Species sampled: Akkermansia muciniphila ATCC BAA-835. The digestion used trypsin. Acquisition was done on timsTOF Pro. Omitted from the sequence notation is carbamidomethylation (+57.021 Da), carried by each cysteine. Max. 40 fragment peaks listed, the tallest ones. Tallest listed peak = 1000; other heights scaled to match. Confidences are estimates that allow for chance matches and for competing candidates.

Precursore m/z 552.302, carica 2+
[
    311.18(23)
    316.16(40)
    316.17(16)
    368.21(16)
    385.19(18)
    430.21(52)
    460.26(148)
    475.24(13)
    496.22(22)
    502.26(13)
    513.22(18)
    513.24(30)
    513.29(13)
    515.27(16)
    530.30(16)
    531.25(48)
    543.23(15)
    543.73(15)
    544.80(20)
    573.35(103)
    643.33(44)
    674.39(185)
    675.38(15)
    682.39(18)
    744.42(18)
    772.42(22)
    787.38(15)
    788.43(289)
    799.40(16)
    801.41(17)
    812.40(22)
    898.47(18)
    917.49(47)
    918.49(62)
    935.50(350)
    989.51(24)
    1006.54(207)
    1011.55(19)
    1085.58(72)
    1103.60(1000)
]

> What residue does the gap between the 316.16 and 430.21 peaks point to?
The two peaks differ by 114.05; this matches asparagine (N), residue mass 114.04.

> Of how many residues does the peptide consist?
Its length is 9 residues.

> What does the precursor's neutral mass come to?
By the relation M = (m/z − 1.00728) × 2, M is 1102.589 Da.

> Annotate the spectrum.
460.26 = y3 +WVR, 573.35 = y4 +I, 674.39 = y5 +T, 788.43 = y6 +N, 935.50 = y7 +F, 1006.54 = y8 +A, 316.16 = b3 +PAF, 430.21 = b4 +N, 531.25 = b5 +T, 917.49 = y7-H2O, 918.49 = y7-NH3, 989.51 = y8-NH3, 513.24 = b5-H2O, 812.40 = b7-H2O, 1103.60 = precursor

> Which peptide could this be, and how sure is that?
PAFNTIWVR (confidence 0.99)

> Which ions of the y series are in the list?
y3, y4, y5, y6, y7 and y8.

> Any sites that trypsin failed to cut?
None present.

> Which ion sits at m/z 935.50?
The peak at m/z 935.50 is assigned to y7, which represents the last 7 residues (FNTIWVR), charge 1+.

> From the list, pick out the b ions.
b3, b4 and b5.